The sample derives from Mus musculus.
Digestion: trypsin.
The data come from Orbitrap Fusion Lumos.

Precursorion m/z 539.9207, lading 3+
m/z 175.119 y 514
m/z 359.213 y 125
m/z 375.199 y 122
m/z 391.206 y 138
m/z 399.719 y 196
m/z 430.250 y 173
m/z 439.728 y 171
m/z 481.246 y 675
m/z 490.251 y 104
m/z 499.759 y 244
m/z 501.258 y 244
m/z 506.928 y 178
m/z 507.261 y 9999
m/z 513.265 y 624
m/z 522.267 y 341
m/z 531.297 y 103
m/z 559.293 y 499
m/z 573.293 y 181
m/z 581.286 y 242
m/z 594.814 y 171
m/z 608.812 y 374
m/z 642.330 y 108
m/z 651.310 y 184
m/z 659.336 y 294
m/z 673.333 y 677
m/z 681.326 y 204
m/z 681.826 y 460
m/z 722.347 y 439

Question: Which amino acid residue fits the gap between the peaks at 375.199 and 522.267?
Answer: Gap 147.068: phenylalanine (F), residue mass 147.068.

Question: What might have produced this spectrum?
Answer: (+229.16)-EAET(+79.97)RAEFAER - 0.99

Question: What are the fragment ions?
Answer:
175.119 y(1)
375.199 y(3)
522.267 y(4)
651.310 y(5)
722.347 y(6)
439.728 y(7)++
359.213 b(1)
430.250 b(2)
559.293 b(3)
481.246 y(8)-H3PO4++
581.286 y(10)-H3PO4++
642.330 b(4)-H3PO4
399.719 b(5)-H3PO4++
499.759 b(7)-H3PO4++
573.293 b(8)-H3PO4++
608.812 b(9)-H3PO4++
673.333 b(10)-H3PO4++
531.297 a(3)
507.261 precursor-H3PO4+++